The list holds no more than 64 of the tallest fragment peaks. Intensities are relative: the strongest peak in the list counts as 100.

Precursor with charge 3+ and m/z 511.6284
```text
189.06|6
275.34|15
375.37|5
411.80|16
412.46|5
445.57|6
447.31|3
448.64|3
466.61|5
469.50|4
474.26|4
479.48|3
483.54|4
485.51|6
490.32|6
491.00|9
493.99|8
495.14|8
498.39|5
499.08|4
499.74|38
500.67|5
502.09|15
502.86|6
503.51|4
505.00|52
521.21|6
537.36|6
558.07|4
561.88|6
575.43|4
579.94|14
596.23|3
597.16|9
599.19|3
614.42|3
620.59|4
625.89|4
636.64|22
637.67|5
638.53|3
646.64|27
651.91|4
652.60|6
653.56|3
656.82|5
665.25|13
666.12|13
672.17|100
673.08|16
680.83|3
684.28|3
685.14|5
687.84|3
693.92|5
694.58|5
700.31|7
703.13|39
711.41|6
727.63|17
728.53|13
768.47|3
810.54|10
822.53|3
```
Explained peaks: y7 2+ at 411.80, y4 at 537.36, y11 2+ at 597.16, y12 2+ at 646.64, y13 2+ at 703.13, b7 at 711.41, b8 at 768.47, y7 at 822.53
Possible sequences:
#1 KLVAALDGLDDKFK, 0.99
PTMs: none | Elemental formula: C70H117N17O21 | Theoretical neutral mass: 1531.8610 Da | Cleavages seen: 6 of 13 | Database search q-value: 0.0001 | Measured neutral mass: 1531.863 Da | Order taken from the database: A4-D7, L9-D10, D11-K14

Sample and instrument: Species in the dataset: Bathymodiolus thermophilus and Bathymodiolus azoricus. Experimental condition: material: gill tissue. The digest was prepared with trypsin. Low-resolution MS/MS; allow 0.5 m/z on fragment masses.